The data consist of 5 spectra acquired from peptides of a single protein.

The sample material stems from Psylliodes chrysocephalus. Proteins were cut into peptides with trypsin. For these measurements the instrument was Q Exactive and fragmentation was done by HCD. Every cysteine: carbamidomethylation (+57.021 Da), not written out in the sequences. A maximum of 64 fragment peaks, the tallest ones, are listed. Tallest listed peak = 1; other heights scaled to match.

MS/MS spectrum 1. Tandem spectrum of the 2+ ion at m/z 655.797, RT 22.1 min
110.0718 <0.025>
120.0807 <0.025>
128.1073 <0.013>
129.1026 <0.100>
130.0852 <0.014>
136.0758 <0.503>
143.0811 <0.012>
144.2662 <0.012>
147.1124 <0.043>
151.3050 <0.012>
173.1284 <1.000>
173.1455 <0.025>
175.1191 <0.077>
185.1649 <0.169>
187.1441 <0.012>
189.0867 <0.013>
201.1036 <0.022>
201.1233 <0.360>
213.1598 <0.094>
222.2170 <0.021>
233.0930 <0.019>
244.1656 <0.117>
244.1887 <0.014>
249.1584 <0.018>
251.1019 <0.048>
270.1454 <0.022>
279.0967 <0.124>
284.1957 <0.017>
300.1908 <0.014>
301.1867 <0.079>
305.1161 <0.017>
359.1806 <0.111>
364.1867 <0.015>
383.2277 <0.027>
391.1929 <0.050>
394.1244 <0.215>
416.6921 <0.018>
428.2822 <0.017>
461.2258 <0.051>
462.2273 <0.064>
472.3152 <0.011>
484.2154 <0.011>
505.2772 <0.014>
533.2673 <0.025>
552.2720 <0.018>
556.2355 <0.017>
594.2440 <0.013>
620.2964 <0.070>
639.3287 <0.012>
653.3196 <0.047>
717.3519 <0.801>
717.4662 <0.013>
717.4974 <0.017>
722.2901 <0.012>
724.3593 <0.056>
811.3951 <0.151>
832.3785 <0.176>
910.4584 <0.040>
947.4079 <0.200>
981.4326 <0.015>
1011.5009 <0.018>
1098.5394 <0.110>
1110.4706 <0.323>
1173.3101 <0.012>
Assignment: SIYDDPSAASER
Confidence: 99%
Fragment annotation:
136.08  imm. Y
143.08  internal AA
173.13  a2
175.12  y1
201.12  b2
251.10  internal YD-CO
279.10  internal YD
359.18  y7^2
364.19  b3
391.19  y3
394.12  internal YDD
416.69  y8^2
462.23  y4
533.27  y5
594.24  b5
620.30  y6
717.35  y7
832.38  y8
947.41  y9
1110.47  y10

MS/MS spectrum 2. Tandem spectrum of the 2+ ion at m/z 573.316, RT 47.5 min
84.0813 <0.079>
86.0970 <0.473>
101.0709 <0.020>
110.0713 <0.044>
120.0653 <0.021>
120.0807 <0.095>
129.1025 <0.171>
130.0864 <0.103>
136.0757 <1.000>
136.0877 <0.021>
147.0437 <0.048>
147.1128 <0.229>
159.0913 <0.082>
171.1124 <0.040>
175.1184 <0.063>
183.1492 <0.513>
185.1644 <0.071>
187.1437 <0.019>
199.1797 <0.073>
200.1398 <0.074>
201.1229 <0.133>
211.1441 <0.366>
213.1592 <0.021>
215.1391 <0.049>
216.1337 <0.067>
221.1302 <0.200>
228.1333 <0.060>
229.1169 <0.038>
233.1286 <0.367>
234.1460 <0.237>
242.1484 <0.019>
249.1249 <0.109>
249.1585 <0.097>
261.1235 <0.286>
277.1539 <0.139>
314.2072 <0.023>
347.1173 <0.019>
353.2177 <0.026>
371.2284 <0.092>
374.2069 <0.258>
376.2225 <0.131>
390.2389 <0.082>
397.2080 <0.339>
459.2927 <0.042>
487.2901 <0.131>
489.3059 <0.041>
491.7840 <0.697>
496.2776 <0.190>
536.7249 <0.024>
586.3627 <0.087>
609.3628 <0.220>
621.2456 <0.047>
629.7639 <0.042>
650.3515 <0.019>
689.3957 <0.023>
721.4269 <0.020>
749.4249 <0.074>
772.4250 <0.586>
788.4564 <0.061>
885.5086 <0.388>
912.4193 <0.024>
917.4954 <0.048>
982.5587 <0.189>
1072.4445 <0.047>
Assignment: YPLYLVYSK
Confidence: 99%
Fragment annotation:
84.08  imm. K-NH3
86.10  imm. L/I
129.10  y1-H2O
130.09  y1-NH3
136.08  imm. Y
147.11  y1
183.15  internal PL-CO
185.16  internal LV-CO
211.14  internal PL
213.16  internal LV
216.13  y2-H2O
233.13  a2
234.15  y2
249.16  internal LY-CO
261.12  b2
277.15  internal LY
374.21  b3
376.22  internal YLV
390.24  internal LYL
397.21  y3
487.29  internal PLYL
489.31  internal LYLV
491.78  y8^2
496.28  y4
586.36  internal PLYLV
609.36  y5
650.35  b5
721.43  a6
749.42  b6
772.43  y6
885.51  y7
982.56  y8

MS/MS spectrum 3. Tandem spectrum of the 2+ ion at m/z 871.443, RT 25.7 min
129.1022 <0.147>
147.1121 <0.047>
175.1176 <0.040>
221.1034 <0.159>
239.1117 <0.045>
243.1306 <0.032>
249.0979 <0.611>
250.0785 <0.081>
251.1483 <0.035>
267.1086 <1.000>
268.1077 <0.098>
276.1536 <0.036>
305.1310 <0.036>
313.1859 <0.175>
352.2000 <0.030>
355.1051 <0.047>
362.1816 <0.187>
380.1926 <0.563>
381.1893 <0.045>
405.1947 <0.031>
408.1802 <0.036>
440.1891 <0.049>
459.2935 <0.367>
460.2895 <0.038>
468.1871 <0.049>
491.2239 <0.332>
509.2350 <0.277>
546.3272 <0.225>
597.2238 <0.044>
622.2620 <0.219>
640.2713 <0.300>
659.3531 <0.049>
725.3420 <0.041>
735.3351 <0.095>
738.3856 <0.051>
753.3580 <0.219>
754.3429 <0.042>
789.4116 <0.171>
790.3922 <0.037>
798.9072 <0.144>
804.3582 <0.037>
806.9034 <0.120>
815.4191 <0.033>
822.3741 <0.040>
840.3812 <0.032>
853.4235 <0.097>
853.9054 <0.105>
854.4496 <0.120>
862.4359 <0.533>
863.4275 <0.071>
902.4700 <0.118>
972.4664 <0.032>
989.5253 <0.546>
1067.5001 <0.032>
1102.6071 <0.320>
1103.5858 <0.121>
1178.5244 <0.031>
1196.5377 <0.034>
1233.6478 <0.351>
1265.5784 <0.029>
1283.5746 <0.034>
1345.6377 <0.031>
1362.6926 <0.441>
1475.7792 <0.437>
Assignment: EHLEMISLNESPSKK
Confidence: 99%
Fragment annotation:
129.10  y1-H2O
147.11  y1
239.11  a2
249.10  b2-H2O
251.15  internal HL
267.11  b2
313.19  internal PSK
352.20  a3
362.18  b3-H2O
380.19  b3
459.29  y4
491.22  b4-H2O
509.24  b4
546.33  y5
622.26  b5-H2O
640.27  b5
725.34  b13-H2O^2
735.34  b6-H2O
738.39  y13^2
753.36  b6
789.41  y7
822.37  b7-H2O
840.38  b7
862.44  parent-H2O^2
989.53  y9
1067.50  b9
1102.61  y10
1196.54  b10
1233.65  y11
1265.58  b11-H2O
1283.57  b11
1362.69  y12
1475.78  y13

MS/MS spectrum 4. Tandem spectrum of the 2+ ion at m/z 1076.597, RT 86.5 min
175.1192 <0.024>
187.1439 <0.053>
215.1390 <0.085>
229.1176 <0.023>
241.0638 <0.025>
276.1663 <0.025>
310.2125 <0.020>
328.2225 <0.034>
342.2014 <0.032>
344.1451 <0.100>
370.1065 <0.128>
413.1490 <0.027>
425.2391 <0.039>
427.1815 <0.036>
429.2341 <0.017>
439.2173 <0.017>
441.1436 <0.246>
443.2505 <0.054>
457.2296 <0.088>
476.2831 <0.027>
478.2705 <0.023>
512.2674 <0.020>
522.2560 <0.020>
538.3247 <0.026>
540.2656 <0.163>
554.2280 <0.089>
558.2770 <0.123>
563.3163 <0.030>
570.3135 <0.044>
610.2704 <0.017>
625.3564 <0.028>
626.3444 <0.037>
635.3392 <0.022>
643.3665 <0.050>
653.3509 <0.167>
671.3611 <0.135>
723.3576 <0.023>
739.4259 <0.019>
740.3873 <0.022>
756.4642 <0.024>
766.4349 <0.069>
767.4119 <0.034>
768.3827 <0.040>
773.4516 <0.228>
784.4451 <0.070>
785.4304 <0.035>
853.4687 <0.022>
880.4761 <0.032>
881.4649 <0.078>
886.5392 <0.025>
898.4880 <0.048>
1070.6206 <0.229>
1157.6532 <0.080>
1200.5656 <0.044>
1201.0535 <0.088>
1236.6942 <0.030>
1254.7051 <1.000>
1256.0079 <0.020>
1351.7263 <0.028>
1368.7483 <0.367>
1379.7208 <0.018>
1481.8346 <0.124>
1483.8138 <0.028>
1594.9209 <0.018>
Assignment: TLLDDLLNPSPSLPLSSITR
Confidence: 99%
Fragment annotation:
175.12  y1
187.14  a2
215.14  b2
229.12  internal LD
276.17  y2
310.21  b3-H2O
328.22  b3
342.20  internal LLD
344.15  internal LDD
425.24  b4-H2O
443.25  b4
457.23  internal LLDD
476.28  y4
540.27  b5-H2O
558.28  b5
563.32  y5
643.37  a6
653.35  b6-H2O
671.36  b6
766.43  b7-H2O
773.45  y7
784.45  b7
880.48  b8-H2O
881.46  b8-NH3
886.54  y8
898.49  b8
1070.62  y10
1157.65  y11
1236.69  y12-H2O
1254.71  y12
1351.73  y13-NH3
1368.75  y13
1481.83  y14
1594.92  y15

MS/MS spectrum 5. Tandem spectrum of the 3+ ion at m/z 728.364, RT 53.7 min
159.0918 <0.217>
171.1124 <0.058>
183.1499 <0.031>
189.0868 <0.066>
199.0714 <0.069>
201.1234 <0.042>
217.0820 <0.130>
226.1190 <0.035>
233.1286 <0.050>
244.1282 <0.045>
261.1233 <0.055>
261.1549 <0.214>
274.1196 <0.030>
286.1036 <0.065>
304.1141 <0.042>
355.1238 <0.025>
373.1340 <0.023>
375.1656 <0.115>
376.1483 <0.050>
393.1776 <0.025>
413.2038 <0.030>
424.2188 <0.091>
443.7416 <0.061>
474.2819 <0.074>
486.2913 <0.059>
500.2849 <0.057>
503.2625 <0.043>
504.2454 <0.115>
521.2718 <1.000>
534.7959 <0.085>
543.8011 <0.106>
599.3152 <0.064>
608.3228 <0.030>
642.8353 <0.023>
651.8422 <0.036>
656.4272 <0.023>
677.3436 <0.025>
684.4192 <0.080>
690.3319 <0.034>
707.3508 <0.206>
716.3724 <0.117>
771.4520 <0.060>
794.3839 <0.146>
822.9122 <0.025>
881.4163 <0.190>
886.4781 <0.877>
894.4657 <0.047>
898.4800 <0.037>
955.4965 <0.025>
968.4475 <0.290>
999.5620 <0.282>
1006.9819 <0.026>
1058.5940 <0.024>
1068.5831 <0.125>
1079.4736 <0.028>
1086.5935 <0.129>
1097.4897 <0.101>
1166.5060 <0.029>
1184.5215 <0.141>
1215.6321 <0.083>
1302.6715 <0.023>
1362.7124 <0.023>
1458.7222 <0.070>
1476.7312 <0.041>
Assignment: GIFRPISDISESSSWPYNK
Confidence: 99%
Fragment annotation:
159.09  imm. W
171.11  b2
189.09  internal SE-CO
199.07  internal SE-H2O
201.12  internal IS
217.08  internal SE
233.13  internal PY-CO
244.13  y2-NH3
261.12  internal PY
261.15  y2
274.12  internal SW
286.10  internal SES-H2O
304.11  internal SES
375.17  internal PYN
413.20  internal PISD
424.22  y3
443.74  b8^2
474.28  b4
500.28  b9^2
503.26  y4-H2O
504.25  y4-NH3
521.27  y4
534.80  b10-H2O^2
543.80  b10^2
599.32  b11-H2O^2
608.32  b11^2
642.84  b12-H2O^2
651.84  b12^2
656.43  a6
684.42  b6
707.35  y5
771.45  b7
794.38  y6
822.91  b15-H2O^2
881.42  y7
886.48  b8
968.45  y8
999.56  b9
1006.98  y17^2
1058.59  a10
1068.58  b10-H2O
1079.47  y9-H2O
1086.59  b10
1097.49  y9
1166.51  y10-H2O
1184.52  y10
1215.63  b11
1302.67  b12
1458.72  b14-H2O
1476.73  b14

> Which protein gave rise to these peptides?
Myofilin (PSYICH_LOCUS15409, A0A9P0D7X3).

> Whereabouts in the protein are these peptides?
EHLEMISLNESPSKK (5-19), GIFRPISDISESSSWPYNK (47-65), SIYDDPSAASER (66-77), YPLYLVYSK (158-166), TLLDDLLNPSPSLPLSSITR (243-262).

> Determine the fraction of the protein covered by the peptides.
That is 75 of 313 residues, so 24%.